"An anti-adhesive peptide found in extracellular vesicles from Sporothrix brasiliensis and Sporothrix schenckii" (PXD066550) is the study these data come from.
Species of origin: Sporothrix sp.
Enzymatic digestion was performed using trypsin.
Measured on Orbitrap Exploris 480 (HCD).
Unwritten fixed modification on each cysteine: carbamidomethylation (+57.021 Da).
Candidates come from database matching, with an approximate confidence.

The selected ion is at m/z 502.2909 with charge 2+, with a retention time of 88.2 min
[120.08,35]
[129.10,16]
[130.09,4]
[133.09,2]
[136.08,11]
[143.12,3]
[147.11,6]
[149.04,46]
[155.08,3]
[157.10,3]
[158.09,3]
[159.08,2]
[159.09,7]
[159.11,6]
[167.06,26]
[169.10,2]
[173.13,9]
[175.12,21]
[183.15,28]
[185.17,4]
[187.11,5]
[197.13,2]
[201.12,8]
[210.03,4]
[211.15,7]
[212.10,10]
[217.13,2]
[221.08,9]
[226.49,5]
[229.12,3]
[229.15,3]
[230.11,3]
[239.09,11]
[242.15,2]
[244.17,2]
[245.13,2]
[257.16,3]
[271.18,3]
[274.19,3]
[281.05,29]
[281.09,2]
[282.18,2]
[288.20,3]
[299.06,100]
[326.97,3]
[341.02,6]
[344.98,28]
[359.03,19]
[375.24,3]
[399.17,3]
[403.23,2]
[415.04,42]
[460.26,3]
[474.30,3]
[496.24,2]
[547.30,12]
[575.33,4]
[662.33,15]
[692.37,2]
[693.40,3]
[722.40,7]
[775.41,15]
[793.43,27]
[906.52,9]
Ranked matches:
1. PIAFWTLR, 99%
Modified residues: none
Formula: C50H74N12O10
Theoretical neutral mass: 1002.5651 Da
Intensity explained: 23%
Cleavages seen: 6 of 7
Precursor neutral mass: 1002.567 Da
Order taken from the database: W5-T6
Peak assignments: 120.08 imm F; 158.09 y1-NH3; 159.09 imm W; 175.12 y1; 183.15 a2; 211.15 b2; 271.18 y2-NH3; 282.18 b3; 288.20 y2; 575.33 y4; 722.40 y5; 793.43 y6; 906.52 y7